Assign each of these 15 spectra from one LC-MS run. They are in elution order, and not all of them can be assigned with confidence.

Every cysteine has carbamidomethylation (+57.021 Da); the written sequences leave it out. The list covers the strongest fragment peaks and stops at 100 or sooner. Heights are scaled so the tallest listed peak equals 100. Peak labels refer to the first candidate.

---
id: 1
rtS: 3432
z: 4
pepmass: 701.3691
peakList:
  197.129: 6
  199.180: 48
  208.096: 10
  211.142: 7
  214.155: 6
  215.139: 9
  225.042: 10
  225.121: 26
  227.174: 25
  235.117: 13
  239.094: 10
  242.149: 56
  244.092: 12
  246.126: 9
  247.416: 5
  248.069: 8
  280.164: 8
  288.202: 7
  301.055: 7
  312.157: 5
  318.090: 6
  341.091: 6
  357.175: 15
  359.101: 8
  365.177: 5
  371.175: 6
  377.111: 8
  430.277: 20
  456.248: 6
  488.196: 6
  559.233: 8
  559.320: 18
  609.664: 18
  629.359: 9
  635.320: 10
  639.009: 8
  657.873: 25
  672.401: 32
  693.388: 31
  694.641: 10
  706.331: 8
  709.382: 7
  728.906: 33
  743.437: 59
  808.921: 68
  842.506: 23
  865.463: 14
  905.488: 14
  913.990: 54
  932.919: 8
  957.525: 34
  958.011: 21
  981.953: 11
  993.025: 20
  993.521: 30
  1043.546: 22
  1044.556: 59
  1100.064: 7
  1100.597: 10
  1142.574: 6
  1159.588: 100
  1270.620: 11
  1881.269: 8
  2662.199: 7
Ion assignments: y9+ at 905.488, y12++ at 629.359, y13++ at 657.873, y14++ at 693.388, y15++ at 728.906, y16++ at 808.921, y17++ at 865.463, y18++ at 913.990, y18+++ at 609.664, y20++ at 993.025, y21++ at 1043.546, b2+ at 227.174, y10-NH3+ at 1044.556, a2+ at 199.180, internal PV at 197.129, internal PL at 211.142, internal LT at 215.139, internal PH at 235.117, internal SC at 248.069, internal TASP at 357.175, internal ESC-H2O at 359.101, internal PLC at 371.175, internal ESC at 377.111, y20++ M+1 at 993.521
Interpretation: LIESCLTASPLCAAGPVRPVPHSAAAR isolated at M+1
Probability correct: 0.99

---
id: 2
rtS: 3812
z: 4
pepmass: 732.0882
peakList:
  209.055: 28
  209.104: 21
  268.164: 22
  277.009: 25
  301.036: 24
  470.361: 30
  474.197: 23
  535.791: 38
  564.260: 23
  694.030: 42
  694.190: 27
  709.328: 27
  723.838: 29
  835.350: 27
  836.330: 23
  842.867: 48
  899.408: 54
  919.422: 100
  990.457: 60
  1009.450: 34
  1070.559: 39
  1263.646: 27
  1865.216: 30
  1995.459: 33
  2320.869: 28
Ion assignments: y8+ at 1009.450, y13++ at 842.867, y14++ at 899.408, b8+ at 919.422, b9+ at 990.457, b10++ at 564.260
Interpretation: VRGFTQDDAHLFCRPDQMEMEVSR isolated at M+1
Probability correct: 0.60
Other candidates: something unlisted 0.40

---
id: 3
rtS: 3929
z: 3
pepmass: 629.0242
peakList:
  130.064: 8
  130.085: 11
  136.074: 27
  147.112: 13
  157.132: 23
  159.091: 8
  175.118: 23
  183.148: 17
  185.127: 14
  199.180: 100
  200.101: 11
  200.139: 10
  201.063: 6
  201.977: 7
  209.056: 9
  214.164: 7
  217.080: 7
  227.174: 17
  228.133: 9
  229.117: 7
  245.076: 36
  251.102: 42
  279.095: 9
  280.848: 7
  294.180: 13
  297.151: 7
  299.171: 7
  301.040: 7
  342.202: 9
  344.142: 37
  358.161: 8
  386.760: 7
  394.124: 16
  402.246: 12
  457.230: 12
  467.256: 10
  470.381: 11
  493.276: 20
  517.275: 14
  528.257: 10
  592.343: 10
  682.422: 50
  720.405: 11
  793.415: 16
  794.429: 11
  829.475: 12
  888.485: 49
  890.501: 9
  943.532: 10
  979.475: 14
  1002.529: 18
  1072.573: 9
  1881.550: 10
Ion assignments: y1+ at 147.112, y2+ at 294.180, y4+ at 493.276, y5+ at 592.343, y6+ at 720.405, y8+ at 888.485, y9+ at 1002.529, b2+ at 227.174, b3+ at 342.202, y1-NH3+ at 130.085, a2+ at 199.180, internal AQV at 299.171, internal DEV at 344.142, internal IDE at 358.161, internal IDEV at 457.230, internal PAQVA at 467.256
Interpretation: LIDEVLAKNPAQVAQFK isolated at M+1
Probability correct: 0.99

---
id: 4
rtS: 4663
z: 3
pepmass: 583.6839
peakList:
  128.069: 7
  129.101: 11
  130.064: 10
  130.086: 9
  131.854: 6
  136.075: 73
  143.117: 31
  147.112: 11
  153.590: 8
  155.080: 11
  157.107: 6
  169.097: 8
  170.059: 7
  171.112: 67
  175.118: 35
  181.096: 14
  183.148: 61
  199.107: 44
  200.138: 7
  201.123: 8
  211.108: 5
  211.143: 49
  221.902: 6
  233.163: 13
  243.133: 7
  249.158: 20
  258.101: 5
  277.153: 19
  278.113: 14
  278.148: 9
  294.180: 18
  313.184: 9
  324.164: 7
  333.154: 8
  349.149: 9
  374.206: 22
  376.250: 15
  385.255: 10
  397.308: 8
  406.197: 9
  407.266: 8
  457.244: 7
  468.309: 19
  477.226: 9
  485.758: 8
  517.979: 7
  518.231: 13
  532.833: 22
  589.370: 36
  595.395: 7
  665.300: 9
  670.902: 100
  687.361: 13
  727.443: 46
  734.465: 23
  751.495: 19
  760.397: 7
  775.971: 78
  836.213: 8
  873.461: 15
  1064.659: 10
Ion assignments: y1+ at 175.118, y3+ at 385.255, y6+ at 751.495, y6++ at 376.250, y8++ at 468.309, y9+ at 1064.659, y9++ at 532.833, y10++ at 589.370, y11++ at 670.902, y12++ at 727.443, y13++ at 775.971, b2+ at 199.107, y1-H2O+ at 157.107, y6-NH3+ at 734.465, b2-H2O+ at 181.096, b3-H2O+ at 278.148, a2+ at 171.112, internal PL-CO at 183.148, internal PL at 211.143, internal LE at 243.133, internal LY-CO at 249.158, internal LY at 277.153, internal PLY at 374.206, internal YLE at 406.197, imm Y at 136.075
Interpretation: PTPLYLEAIPIRPLR
Probability correct: 0.99

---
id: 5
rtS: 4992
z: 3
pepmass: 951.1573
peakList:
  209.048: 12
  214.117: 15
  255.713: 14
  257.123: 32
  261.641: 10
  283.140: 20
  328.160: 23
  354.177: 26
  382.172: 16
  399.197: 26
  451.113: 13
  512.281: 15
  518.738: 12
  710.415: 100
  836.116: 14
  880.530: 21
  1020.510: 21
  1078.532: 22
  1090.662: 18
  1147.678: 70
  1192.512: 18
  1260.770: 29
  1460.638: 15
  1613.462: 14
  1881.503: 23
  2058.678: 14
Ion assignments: y6+ at 710.415, y8+ at 880.530, y10+ at 1090.662, y11+ at 1147.678, y12+ at 1260.770, y19++ at 1020.510, b3+ at 257.123, b4+ at 328.160, b5+ at 399.197, b6+ at 512.281, b5-NH3+ at 382.172
Interpretation: AGQAALAIDGDDEPEHIGPIAVPPEVIR isolated at M+1
Probability correct: 0.90

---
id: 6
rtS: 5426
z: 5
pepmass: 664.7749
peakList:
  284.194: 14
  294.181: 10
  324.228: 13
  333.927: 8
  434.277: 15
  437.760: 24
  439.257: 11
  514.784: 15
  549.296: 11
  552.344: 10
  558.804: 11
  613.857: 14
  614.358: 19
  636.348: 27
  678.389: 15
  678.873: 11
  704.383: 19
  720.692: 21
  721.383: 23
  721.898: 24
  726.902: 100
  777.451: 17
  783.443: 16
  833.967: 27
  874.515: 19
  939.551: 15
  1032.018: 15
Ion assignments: y7++ at 434.277, y10++ at 613.857, y12++ at 726.902, y13++ at 783.443, y14++ at 833.967, b6+ at 704.383, b9++ at 514.784, b12++ at 636.348, b10-H2O++ at 549.296, y10++ M+1 at 614.358
Interpretation: ERPHLAPNLSVGLGPITLPEMIDRPQLVVR isolated at M+2
Probability correct: 0.90

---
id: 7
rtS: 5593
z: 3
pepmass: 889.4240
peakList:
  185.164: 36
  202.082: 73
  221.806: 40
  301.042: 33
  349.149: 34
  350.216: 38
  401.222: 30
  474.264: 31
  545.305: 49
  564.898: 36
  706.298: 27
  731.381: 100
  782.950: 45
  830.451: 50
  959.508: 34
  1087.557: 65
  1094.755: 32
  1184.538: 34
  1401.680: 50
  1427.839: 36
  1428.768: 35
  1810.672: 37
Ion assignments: y4+ at 474.264, y5+ at 545.305, y6+ at 731.381, y7+ at 830.451, y8+ at 959.508, y9+ at 1087.557, y11+ at 1401.680, b2+ at 202.082, b3+ at 349.149
Interpretation: SNFM[+15.9949]AYNIHAVWQQEVWAAVER isolated at M+1
Probability correct: 0.85
Other candidates: something unlisted 0.15

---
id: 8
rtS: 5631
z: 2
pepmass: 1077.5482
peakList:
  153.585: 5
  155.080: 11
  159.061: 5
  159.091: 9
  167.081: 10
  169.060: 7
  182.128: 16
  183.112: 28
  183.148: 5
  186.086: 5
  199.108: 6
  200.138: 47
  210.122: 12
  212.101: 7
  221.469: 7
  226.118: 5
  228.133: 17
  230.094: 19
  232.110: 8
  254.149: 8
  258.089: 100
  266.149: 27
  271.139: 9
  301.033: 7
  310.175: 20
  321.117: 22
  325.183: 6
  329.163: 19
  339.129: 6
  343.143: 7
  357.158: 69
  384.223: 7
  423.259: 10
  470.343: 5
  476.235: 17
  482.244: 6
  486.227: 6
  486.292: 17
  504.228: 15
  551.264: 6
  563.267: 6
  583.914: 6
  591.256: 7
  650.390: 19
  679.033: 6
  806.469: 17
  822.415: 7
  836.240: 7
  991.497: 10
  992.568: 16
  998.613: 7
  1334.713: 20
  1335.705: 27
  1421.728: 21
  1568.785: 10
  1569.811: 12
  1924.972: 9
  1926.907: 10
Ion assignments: y2+ at 310.175, y3+ at 423.259, y5+ at 650.390, y7+ at 806.469, y9+ at 992.568, y12+ at 1334.713, y13+ at 1421.728, y14+ at 1568.785, y17+ at 1924.972, b2+ at 228.133, b3+ at 325.183, b2-H2O+ at 210.122, a2+ at 200.138, internal GVN at 271.139, internal PNM at 343.143, internal VPC at 357.158, internal GVNL at 384.223, internal PCVF at 504.228, internal PCVFS at 591.256, y12+ M+1 at 1335.705
Interpretation: QVPCVFSPNMSVGVNLLYK isolated at M+2
Probability correct: 0.99

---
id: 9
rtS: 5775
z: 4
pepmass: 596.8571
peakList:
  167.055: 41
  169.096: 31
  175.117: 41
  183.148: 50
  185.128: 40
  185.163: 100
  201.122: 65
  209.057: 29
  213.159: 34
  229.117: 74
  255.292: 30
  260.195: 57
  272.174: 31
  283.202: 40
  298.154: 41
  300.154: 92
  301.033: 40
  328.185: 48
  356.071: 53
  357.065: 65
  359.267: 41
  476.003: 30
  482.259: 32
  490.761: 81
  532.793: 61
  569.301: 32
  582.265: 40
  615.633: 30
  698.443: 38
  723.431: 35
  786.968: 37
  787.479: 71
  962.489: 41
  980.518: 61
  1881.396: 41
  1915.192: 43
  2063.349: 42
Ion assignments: y2+ at 260.195, y3+ at 359.267, y6+ at 698.443, y14++ at 786.968, b2+ at 185.128, b3+ at 300.154
Interpretation: LADLVLWKPAFFGVKPEIVLK isolated at M+1
Probability correct: 0.90

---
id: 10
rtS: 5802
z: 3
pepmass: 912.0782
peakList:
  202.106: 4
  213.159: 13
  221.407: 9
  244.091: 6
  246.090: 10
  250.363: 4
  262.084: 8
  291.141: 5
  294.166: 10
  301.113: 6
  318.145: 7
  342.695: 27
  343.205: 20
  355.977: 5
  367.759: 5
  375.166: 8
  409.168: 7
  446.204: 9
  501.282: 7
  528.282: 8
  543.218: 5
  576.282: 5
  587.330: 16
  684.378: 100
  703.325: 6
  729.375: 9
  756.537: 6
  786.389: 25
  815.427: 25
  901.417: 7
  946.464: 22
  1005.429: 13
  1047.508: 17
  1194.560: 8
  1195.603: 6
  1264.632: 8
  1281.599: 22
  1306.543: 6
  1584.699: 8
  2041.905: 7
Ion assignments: y3+ at 343.205, y5+ at 587.330, y5++ at 294.166, y6+ at 684.378, y6++ at 342.695, y7+ at 815.427, y8+ at 946.464, y9+ at 1047.508, y10+ at 1194.560, y11+ at 1281.599, b2+ at 262.084, b3+ at 375.166, b4+ at 446.204, b9+ at 1005.429, internal QD at 244.091, internal QDG at 301.113
Interpretation: TCLACQTAVQDGM[+15.9949]SFTMMPPFPAR isolated at M+1
Probability correct: 0.85
Other candidates: something unlisted 0.15

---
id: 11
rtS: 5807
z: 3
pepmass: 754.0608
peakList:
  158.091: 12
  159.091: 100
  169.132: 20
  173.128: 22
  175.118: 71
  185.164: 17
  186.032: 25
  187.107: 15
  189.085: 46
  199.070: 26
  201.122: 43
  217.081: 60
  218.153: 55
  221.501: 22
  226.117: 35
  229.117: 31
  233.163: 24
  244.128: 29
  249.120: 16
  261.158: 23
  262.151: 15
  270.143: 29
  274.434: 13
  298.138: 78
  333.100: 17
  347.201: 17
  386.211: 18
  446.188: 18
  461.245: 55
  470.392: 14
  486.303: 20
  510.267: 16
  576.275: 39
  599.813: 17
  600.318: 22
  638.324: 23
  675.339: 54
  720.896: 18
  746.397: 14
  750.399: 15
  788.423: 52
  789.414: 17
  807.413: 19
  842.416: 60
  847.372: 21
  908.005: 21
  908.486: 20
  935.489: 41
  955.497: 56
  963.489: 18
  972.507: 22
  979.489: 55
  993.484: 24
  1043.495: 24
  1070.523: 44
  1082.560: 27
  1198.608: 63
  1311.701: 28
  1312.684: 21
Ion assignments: y1+ at 175.118, y3+ at 347.201, y4+ at 510.267, y5+ at 638.324, y7+ at 842.416, y8+ at 955.497, y9+ at 1070.523, y10+ at 1198.608, y10++ at 599.813, y11+ at 1311.701, y16++ at 972.507, b2+ at 217.081, y1-NH3+ at 158.091, b2-H2O+ at 199.070, b3-H2O+ at 298.138, a2+ at 189.085, y10++ M+1 at 600.318
Interpretation: DTVEFLDKIKDIGFQYATR isolated at M+1
Probability correct: 0.99

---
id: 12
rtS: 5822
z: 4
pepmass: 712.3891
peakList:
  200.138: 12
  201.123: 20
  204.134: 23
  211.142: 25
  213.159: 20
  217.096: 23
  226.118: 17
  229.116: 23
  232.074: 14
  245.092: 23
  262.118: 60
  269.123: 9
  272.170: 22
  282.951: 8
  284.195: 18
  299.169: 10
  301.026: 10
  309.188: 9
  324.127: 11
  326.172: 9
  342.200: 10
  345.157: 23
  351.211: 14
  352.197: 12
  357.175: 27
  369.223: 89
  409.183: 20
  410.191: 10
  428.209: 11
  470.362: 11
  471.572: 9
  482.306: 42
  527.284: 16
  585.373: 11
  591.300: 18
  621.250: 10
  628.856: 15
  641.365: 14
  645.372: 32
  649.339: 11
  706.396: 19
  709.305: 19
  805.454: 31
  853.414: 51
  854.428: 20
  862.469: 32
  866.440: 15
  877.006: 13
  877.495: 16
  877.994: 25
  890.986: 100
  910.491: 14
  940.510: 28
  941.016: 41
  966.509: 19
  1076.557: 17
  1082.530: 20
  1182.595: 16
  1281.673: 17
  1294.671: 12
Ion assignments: y6++ at 351.211, y7+++ at 272.170, y14++ at 706.396, y16++ at 805.454, y18++ at 862.469, y19++ at 890.986, y20++ at 940.510, b3+ at 324.127, b8+ at 853.414, b9+ at 966.509, y6-H2O++ at 342.200, internal GGGP at 269.123, internal AIV at 284.195, y20++ M+1 at 941.016
Interpretation: EGHPLTFAIVGGGPTGVELAGALAEIGRR isolated at M+1
Probability correct: 0.90

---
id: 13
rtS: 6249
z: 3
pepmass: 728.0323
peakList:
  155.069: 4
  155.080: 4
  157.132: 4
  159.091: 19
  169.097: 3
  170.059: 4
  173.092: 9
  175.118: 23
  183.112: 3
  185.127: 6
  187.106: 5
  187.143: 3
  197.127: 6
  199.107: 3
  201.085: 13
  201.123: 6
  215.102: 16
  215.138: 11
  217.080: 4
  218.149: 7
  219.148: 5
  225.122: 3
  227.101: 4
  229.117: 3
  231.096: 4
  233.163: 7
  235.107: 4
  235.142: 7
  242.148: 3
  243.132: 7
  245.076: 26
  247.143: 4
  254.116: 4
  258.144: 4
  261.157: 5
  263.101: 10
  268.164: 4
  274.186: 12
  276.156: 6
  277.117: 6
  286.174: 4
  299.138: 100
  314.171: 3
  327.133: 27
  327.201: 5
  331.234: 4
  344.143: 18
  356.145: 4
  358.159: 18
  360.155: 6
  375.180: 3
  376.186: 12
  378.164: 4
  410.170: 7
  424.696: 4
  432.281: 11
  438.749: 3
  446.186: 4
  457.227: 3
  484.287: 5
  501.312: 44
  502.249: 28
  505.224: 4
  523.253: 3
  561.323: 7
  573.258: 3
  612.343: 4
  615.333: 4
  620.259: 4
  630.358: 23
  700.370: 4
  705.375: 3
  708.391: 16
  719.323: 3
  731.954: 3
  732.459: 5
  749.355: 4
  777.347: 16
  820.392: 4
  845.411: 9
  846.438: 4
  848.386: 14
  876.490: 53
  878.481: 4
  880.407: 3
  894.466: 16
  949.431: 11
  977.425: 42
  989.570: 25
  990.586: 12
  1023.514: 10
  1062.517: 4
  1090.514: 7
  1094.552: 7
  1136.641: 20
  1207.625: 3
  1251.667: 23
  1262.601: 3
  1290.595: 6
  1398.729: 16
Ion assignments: y1+ at 175.118, y4+ at 501.312, y5+ at 630.358, y7+ at 876.490, y7++ at 438.749, y8+ at 989.570, y9+ at 1136.641, y10+ at 1251.667, y11+ at 1398.729, b2+ at 327.133, y4-NH3+ at 484.287, y5-H2O+ at 612.343, a2+ at 299.138, internal PTK at 327.201, internal VDE at 344.143, internal DEL at 358.159, internal LFD at 376.186, internal YVD at 378.164, internal FDF at 410.170, internal VDEL at 457.227, internal DELF at 505.224, internal LFDF at 523.253
Interpretation: YYVDELFDFLFVEPTKR isolated at M+1
Probability correct: 0.99

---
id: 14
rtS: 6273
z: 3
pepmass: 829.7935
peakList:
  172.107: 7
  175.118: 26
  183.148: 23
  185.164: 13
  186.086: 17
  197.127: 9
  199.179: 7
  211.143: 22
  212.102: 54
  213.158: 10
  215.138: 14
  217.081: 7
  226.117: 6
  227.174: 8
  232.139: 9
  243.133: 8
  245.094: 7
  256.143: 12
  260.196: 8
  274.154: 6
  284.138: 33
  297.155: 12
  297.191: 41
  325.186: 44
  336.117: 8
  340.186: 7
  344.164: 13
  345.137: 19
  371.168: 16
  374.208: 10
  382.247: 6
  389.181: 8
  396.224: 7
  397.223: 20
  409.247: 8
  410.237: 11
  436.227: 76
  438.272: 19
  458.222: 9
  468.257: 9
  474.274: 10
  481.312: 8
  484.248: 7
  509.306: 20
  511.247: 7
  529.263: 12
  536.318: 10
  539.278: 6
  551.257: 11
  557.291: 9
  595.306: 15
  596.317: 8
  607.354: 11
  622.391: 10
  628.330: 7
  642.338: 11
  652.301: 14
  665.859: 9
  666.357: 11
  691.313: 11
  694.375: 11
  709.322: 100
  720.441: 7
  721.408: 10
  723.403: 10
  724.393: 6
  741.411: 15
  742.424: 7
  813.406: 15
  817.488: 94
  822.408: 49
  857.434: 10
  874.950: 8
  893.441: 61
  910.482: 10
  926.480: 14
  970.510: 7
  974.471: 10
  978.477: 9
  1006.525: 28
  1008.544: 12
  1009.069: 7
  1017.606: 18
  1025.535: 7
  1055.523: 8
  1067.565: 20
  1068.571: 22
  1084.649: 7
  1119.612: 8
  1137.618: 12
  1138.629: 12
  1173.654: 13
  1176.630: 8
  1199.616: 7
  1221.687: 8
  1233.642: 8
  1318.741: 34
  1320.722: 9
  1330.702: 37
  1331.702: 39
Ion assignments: y1+ at 175.118, y4+ at 536.318, y5+ at 607.354, y6+ at 720.441, y7+ at 817.488, y7++ at 409.247, y9+ at 1017.606, y9++ at 509.306, y11+ at 1221.687, y12+ at 1318.741, b2+ at 243.133, b3+ at 340.186, b6+ at 539.278, b11+ at 1055.523, a2+ at 215.138
Interpretation: LEPGAALTSSQLPGFSLPLATLFR isolated at M+1
Probability correct: 0.99

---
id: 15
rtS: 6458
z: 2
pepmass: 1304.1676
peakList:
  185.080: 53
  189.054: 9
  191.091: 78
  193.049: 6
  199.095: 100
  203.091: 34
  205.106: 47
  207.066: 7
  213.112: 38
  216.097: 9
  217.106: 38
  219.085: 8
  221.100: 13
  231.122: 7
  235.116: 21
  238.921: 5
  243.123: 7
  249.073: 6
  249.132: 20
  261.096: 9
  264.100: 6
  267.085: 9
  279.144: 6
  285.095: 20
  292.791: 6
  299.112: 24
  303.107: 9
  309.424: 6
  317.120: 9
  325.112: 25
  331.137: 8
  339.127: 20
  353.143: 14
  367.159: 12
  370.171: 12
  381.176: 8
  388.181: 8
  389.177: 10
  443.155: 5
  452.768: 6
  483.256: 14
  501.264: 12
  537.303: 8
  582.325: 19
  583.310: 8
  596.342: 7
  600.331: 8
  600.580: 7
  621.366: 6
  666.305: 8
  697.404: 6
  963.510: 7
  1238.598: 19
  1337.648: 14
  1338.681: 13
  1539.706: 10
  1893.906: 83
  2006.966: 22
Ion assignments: y6+ at 666.305, y9+ at 963.510, y12+ at 1238.598, y13+ at 1337.648, y15+ at 1539.706, y19+ at 1893.906, y20+ at 2006.966, b4+ at 388.181, b5+ at 501.264, b6+ at 600.331, b4-H2O+ at 370.171, b5-H2O+ at 483.256, b6-H2O+ at 582.325, b6-NH3+ at 583.310
Interpretation: ATNTLVLPASVSDVGSMIALAMSAMR isolated at M+1
Probability correct: 0.90

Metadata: The sample originates from Nitrospira moscoviensis. Conditions of this sample: run type: fraction series; strain: M-1; genome: NZ_CP011801.1; material: cells; medium: NOB mineral salts medium with nitrite; setting: membrane bioreactor, steady state; extract: soluble protein fraction, high pH reversed-phase fractionated; fraction: high pH fraction 8. Proteins were cut into peptides with trypsin. MS/MS acquired on Q Exactive.